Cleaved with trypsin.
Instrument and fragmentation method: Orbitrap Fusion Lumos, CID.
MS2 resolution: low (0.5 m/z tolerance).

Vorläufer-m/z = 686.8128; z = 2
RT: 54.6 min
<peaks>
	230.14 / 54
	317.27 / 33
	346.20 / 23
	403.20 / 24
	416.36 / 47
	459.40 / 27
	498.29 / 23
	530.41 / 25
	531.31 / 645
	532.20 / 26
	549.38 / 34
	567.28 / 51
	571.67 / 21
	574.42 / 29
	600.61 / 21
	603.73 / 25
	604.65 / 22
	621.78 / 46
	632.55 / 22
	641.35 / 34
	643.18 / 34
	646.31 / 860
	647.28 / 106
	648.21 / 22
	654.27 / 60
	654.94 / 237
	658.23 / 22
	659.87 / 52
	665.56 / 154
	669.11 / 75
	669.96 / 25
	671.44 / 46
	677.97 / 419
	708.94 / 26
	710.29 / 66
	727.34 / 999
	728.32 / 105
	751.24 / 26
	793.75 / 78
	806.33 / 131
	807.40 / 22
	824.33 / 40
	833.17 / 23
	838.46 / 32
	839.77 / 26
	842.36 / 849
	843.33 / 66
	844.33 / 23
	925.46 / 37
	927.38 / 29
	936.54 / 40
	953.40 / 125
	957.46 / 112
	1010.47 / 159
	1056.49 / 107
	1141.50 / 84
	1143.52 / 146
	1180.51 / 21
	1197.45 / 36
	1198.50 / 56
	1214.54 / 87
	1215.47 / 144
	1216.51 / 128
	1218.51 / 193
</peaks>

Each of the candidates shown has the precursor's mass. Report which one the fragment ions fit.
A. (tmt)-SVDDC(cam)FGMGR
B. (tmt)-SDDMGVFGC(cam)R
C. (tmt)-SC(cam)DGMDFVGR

A.

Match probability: 99%
Ions assigned: {"567.28": "y_5", "727.34": "y_6 +C(cam)", "842.36": "y_7 +D", "957.46": "y_8 +D", "1056.49": "y_9 +V", "317.27": "b_1 +(tmt)-S", "416.36": "b_2 +V", "531.31": "b_3 +D", "646.31": "b_4 +D", "806.33": "b_5 +C(cam)", "953.40": "b_6 +F", "1010.47": "b_7 +G", "1141.50": "b_8 +M", "1198.50": "b_9 +G", "346.20": "y_3-NH3", "403.20": "y_4-NH3", "710.29": "y_6-NH3", "824.33": "y_7-H2O", "1180.51": "b_9-H2O", "925.46": "a_6", "677.97": "precursor-H2O(2+)", "532.20": "b_3 13C", "647.28": "b_4 13C", "728.32": "y_6 13C", "807.40": "b_5 13C", "843.33": "y_7 13C"}